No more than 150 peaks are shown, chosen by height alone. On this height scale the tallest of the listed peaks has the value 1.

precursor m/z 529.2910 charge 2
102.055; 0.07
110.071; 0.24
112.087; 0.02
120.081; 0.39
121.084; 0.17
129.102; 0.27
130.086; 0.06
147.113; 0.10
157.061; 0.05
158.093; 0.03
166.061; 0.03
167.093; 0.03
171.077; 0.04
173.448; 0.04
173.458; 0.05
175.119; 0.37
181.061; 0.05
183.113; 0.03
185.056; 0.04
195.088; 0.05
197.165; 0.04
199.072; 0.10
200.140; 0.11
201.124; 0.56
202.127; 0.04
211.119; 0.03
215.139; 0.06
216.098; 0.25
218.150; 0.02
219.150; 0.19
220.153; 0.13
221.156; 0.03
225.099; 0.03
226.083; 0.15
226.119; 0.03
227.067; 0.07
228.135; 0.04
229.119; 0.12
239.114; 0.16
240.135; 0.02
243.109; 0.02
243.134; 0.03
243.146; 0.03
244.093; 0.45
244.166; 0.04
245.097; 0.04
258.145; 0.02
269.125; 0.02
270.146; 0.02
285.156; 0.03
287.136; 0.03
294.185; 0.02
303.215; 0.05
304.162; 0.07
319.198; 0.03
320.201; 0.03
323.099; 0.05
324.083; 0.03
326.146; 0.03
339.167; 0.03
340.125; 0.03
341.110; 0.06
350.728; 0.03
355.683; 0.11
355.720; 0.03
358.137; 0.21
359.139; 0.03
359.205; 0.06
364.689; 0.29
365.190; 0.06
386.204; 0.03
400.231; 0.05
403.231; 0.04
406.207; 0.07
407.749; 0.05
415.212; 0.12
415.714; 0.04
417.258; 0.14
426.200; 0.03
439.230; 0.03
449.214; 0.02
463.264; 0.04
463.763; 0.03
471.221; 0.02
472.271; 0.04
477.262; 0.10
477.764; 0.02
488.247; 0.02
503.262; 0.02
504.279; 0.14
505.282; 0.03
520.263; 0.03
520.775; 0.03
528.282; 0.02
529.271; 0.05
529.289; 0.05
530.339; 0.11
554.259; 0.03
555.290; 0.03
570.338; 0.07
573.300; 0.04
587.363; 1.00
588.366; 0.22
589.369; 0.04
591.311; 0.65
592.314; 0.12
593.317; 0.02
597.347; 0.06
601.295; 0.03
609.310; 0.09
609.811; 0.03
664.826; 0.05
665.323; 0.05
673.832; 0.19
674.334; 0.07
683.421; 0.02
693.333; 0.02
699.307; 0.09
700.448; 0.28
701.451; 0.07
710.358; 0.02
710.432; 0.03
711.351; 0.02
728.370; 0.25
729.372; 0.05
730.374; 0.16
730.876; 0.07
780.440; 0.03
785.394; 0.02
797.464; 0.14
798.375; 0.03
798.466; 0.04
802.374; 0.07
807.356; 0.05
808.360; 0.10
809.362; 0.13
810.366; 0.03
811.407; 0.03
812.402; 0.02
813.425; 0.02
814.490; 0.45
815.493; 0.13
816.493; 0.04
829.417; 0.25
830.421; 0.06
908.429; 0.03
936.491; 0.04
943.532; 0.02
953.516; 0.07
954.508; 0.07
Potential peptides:
1) NENIGINKR: very high
Modifications: none
Chemical formula: C43H76N16O15
Monoisotopic mass: 1056.5676 Da
Mass error: -0.1 ppm
Explained intensity: 36%
From protein: ABC transporter, substrate-binding protein, family 5 (HMPREF0397_0075, D5RA40)
Order not fixed by the main ion series: G5-I6
Peak identities:
- 175.12: y1
- 303.22: y2
- 417.26: y3
- 587.36: y5
- 294.19: y5²⁺
- 700.45: y6
- 350.73: y6²⁺
- 814.49: y7
- 407.75: y7²⁺
- 943.53: y8
- 472.27: y8²⁺
- 244.09: b2
- 358.14: b3
- 471.22: b4
- 158.09: y1-NH3
- 400.23: y3-NH3
- 570.34: y5-NH3
- 683.42: y6-NH3
- 797.46: y7-NH3
- 463.26: y8-H2O²⁺
- 226.08: b2-H2O
- 227.07: b2-NH3
- 340.13: b3-H2O
- 341.11: b3-NH3
- 216.10: a2
- 520.78: precursor-NH3²⁺
- 529.29: precursor²⁺
- 285.16: internal NIG
- 102.06: imm E
- 112.09: imm R-NH3
- 245.10: b2 isotope
- 359.14: b3 isotope
- 463.76: y8-H2O²⁺ isotope
- 588.37: y5 isotope
- 589.37: y5 2nd isotope
- 701.45: y6 isotope
- 798.47: y7-NH3 isotope
- 815.49: y7 isotope
- 816.49: y7 2nd isotope
Apparently also in the isolation window: DITHSTVER (2+, m/z 529.27): b2 229.12, y2 304.16, y3 403.23, y4 504.28, b5 554.26, y5 591.31, y6 728.37, y7 829.42

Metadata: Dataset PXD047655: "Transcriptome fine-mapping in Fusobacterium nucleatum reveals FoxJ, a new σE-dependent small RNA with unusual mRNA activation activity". The sample was taken from Fusobacterium nucleatum subsp. nucleatum ATCC 23726. Sample conditions: strain: ATCC 23726; material: cells; genome: NZ_CP028109.1. Protein cleavage by trypsin. Setup: Orbitrap Fusion, HCD.